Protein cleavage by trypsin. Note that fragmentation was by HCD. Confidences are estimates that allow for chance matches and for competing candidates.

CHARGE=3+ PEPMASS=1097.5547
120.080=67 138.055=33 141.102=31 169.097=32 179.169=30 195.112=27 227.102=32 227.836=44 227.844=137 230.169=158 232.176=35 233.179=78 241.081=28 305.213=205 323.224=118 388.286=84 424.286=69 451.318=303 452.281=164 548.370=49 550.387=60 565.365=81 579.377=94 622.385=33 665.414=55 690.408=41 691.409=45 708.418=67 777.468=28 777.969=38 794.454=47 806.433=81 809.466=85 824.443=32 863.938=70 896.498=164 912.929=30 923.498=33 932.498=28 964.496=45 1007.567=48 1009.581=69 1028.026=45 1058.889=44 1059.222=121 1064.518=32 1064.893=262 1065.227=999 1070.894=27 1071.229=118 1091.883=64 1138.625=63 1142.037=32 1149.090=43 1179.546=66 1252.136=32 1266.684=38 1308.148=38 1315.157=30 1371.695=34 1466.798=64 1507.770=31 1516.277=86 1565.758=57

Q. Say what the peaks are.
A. y1 +K(+304.21) at 451.318, y2 +Q at 579.377, y3 +E at 708.418, y4 +T at 809.466, y5 +S at 896.498, y6 +L at 1009.581, y7 +E at 1138.625, y8 +Q at 1266.684, y10 +SL at 1466.798, y12^2 +K(+304.21)D at 1007.567, b1 +(+304.21)-F at 452.281, b2 +L at 565.365, b3 +G at 622.385, b10^2 at 912.929, y3-18 at 690.408, b4-98 at 691.409, b5-98 at 806.433, b7-98 at 1064.518, b8-98 at 1179.546, b10-98^2 at 863.938, b13-98^2 at 1028.026, b15-98^2 at 1149.090, a1 at 424.286, precursor-98^3 at 1064.893, precursor-17^3 at 1091.883, imm F at 120.080, cleaved tag at 305.213

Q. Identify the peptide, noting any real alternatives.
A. (+304.21)-FLGS(+79.97)DEEDK(+304.21)DSLQELSTEQK(+304.21) - 99%

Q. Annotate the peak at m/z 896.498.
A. That's y5 at m/z 896.498, in other words the last 5 residues (STEQK), charge 1+.